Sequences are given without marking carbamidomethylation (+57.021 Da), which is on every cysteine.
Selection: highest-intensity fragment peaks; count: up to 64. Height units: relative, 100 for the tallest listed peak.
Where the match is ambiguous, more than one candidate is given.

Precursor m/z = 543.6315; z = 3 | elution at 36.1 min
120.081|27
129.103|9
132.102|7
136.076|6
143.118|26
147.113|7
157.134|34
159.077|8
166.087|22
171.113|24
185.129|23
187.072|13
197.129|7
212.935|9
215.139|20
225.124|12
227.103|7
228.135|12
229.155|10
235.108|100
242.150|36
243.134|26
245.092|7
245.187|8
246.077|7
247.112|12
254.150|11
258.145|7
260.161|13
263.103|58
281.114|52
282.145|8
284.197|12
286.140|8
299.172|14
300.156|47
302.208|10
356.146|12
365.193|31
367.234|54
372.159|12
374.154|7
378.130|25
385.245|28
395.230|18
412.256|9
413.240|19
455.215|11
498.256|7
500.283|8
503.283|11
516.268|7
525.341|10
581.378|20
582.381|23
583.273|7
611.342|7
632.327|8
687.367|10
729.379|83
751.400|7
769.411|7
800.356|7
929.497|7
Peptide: ALTTELASLPEEVQK (confidence 99%)
Modifications: none
Theoretical neutral mass: 1627.8669 Da
Precursor mass error: +3.6 ppm
Backbone bonds with an ion: 7 of 14
Neutral mass: 1627.873 Da
Cleavage: one end was not made by the enzyme
Order not fixed by the main ion series: A1-L2, T3-E5, L6-A7, S8-L9, E12-Q14
Fragment matches:
120.081|27 <?>
129.103|9 <y1-H2O>
132.102|7 <?>
136.076|6 <?>
143.118|26 <?>
147.113|7 <y1>
157.134|34 <a2>
159.077|8 <?>
166.087|22 <?>
171.113|24 <?>
185.129|23 <b2>
187.072|13 <?>
197.129|7 <?>
212.935|9 <?>
215.139|20 <?>
225.124|12 <?>
227.103|7 <?>
228.135|12 <?>
229.155|10 <?>
235.108|100 <?>
242.150|36 <?>
243.134|26 <?>
245.092|7 <?>
245.187|8 <?>
246.077|7 <?>
247.112|12 <?>
254.150|11 <?>
258.145|7 <y2-NH3>
260.161|13 <?>
263.103|58 <?>
281.114|52 <?>
282.145|8 <?>
284.197|12 <?>
286.140|8 <?>
299.172|14 <?>
300.156|47 <?>
302.208|10 <?>
356.146|12 <PEE internal>
365.193|31 <y6²⁺>
367.234|54 <?>
372.159|12 <?>
374.154|7 <?>
378.130|25 <?>
385.245|28 <LASL internal>
395.230|18 <?>
412.256|9 <?>
413.240|19 <?>
455.215|11 <PEEV internal>
498.256|7 <b5-H2O>
500.283|8 <?>
503.283|11 <y4>
516.268|7 <b5>
525.341|10 <?>
581.378|20 <?>
582.381|23 <?>
583.273|7 <PEEVQ internal>
611.342|7 <b6-H2O>
632.327|8 <y5>
687.367|10 <?>
729.379|83 <y6>
751.400|7 <?>
769.411|7 <b8-H2O>
800.356|7 <?>
929.497|7 <y8>

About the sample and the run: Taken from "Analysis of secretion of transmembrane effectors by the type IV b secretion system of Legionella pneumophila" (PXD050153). Sample species: Legionella pneumophila. Enzyme: trypsin. The spectra come from Q Exactive, and fragmentation was by HCD.